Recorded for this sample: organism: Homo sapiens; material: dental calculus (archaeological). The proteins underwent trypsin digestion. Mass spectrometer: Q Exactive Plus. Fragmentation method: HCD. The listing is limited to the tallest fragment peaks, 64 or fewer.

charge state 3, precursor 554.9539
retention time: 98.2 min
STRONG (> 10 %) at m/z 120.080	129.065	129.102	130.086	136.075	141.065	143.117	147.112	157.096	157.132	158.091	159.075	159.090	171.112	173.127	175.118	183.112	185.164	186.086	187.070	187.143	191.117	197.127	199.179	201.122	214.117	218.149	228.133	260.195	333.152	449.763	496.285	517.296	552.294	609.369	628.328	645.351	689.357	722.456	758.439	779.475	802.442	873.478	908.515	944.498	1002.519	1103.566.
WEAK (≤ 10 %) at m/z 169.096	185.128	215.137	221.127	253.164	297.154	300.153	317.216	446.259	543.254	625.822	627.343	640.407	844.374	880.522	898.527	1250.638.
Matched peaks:
120.080 imm. F
129.102 y1-H2O
147.112 y1
136.075 imm. Y
130.086 y1-NH3
260.195 y2
552.294 y4
689.357 y5
1103.566 y9
873.478 y7
1002.519 y8
802.442 y6
129.065 b2
228.133 b3
333.152 internal NAF
1250.638 y10
844.374 b9-NH3
625.822 y10^2
543.254 b6-NH3
Match: AGVNAFTEALHYELK [near certain, 99%]
Theoretical neutral mass: 1661.8413 Da | Bonds covered: 11 of 14 | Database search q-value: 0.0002 | Neutral mass: 1661.840 Da